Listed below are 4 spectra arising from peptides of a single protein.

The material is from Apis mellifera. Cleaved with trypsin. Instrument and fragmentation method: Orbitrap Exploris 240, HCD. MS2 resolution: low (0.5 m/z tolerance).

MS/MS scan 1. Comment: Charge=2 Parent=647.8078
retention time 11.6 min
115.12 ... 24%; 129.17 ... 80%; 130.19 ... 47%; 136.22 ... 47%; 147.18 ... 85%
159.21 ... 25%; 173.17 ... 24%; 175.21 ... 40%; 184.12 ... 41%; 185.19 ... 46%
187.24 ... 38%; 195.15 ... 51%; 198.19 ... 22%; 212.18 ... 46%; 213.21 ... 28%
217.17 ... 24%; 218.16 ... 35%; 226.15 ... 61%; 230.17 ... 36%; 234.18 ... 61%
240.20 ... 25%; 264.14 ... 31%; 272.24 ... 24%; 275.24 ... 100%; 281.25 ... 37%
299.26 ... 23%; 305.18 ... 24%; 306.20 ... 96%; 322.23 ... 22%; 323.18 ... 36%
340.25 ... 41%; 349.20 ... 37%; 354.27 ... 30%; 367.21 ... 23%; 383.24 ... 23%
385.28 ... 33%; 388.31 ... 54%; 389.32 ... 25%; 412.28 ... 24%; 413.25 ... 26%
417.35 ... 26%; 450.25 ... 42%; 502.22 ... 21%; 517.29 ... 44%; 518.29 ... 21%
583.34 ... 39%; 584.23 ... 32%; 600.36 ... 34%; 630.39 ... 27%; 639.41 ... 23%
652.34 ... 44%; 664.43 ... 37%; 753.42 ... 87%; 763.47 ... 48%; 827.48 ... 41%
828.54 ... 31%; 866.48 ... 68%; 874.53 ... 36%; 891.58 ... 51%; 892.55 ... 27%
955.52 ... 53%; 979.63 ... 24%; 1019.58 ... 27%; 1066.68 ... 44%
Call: NPQQYM(+15.99)ELGAK
Confidence in the match: very strong
Peak labels:
275.24	y3
147.18	y1
129.17	y1-H2O
388.31	y4
955.52	y8
195.15	b2-NH3
136.22	Y immonium
212.18	b2
517.29	y5
450.25	b4-H2O
340.25	b3
827.48	y7
184.12	a2
664.43	y6
323.18	b3-NH3
218.16	y2
322.23	b3-H2O

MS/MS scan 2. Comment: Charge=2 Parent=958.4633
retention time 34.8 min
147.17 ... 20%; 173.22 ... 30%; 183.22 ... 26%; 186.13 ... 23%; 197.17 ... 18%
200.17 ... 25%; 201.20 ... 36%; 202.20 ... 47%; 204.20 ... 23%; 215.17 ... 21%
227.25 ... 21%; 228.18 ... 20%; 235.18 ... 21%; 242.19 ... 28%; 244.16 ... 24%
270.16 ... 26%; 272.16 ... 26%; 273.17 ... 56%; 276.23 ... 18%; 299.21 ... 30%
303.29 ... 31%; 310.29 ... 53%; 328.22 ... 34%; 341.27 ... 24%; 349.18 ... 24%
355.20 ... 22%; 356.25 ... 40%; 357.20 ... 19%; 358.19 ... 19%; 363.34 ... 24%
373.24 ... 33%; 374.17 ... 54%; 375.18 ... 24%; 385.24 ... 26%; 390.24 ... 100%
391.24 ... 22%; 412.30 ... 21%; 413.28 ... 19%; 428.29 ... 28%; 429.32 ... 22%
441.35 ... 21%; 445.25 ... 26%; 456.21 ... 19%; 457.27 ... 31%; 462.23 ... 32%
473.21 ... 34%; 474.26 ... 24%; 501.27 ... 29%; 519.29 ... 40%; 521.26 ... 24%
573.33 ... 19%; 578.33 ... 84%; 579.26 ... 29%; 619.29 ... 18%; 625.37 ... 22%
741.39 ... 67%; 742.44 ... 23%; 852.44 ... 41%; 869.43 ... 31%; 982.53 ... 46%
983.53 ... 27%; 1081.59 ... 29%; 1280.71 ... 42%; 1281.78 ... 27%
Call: VTSNAYAQVIQYGMNEK
Confidence in the match: very strong
Peak labels:
390.24	y3
578.33	y5
741.39	y6
982.53	y8
1280.71	y11
852.44	y7-NH3
201.20	b2
473.21	b5
373.24	y3-NH3
869.43	y7
173.22	a2
579.26	y5 13C
1081.59	y9
983.53	y8 13C
1281.78	y11 13C
445.25	a5
385.24	b4-NH3
183.22	b2-H2O
270.16	b3-H2O
521.26	y4
742.44	y6 13C
391.24	y3 13C
147.17	y1
456.21	b5-NH3
619.29	b6-NH3
276.23	y2

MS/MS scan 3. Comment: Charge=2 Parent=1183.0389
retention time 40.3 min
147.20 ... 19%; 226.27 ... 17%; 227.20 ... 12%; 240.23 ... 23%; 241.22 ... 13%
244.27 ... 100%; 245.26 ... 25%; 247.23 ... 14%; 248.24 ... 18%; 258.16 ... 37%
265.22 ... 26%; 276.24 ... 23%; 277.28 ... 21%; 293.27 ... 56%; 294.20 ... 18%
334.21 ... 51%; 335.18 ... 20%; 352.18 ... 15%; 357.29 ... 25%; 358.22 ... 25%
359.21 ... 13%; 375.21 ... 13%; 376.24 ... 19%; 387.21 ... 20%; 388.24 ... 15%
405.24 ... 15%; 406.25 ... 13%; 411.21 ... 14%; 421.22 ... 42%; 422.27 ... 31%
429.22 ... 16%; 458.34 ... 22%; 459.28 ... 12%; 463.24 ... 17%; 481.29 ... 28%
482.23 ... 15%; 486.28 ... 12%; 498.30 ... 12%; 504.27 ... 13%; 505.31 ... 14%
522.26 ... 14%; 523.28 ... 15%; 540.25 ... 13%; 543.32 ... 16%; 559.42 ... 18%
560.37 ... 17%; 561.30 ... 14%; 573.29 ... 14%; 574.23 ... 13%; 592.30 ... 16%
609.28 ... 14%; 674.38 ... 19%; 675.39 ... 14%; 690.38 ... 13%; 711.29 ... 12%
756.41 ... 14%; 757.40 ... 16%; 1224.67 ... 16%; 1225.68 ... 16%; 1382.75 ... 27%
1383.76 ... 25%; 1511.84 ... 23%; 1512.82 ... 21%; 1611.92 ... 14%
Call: STYEQFVEGTGSFEEDTTLPK
Confidence in the match: very strong
Peak labels:
244.27	y2
334.21	b3-H2O
481.29	b4
357.29	y3
458.34	y4
147.20	y1
674.38	y6
559.42	y5
226.27	y2-H2O
463.24	b4-H2O
592.30	b5-NH3
352.18	b3
756.41	b6
609.28	b5

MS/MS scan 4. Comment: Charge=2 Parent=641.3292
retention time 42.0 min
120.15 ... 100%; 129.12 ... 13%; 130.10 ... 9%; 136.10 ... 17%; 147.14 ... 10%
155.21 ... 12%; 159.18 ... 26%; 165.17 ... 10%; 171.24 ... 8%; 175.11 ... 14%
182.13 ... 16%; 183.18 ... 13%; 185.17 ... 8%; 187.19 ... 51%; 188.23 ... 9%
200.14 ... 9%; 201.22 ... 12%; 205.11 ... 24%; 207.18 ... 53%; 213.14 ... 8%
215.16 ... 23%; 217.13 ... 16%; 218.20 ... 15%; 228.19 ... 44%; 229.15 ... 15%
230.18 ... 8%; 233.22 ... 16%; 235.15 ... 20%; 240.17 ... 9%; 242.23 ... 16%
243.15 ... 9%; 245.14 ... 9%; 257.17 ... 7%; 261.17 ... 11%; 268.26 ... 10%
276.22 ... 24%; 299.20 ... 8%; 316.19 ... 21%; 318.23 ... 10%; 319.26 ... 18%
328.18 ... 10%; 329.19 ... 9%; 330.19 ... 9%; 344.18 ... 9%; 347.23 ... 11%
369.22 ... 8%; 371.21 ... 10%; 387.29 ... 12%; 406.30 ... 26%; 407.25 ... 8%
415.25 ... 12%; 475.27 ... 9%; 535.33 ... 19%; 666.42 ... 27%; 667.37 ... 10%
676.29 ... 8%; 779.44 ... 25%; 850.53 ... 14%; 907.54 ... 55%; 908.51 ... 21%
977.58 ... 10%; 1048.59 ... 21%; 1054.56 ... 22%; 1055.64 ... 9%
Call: GGLFGALMESTAK
Confidence in the match: very strong
Peak labels:
120.15	F immonium
907.54	y9
228.19	b3
666.42	y6
406.30	y4
779.44	y7
1054.56	y10
908.51	y9 13C
535.33	y5
319.26	y3
218.20	y2
850.53	y8
129.12	y1-H2O
201.22	y2-NH3
347.23	a4
147.14	y1
667.37	y6 13C
1055.64	y10 13C
200.14	a3 or y2-H2O
407.25	y4 13C

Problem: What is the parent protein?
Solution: AFG3-like protein 2 (552166, A0A7M7RAK7).

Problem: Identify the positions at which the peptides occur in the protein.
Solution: GGLFGALMESTAK (277-289), NPQQYMELGAK (322-332), VTSNAYAQVIQYGMNEK (644-660), STYEQFVEGTGSFEEDTTLPK (745-765).

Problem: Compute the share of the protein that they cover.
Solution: 8% of the sequence (62 out of 803 residues).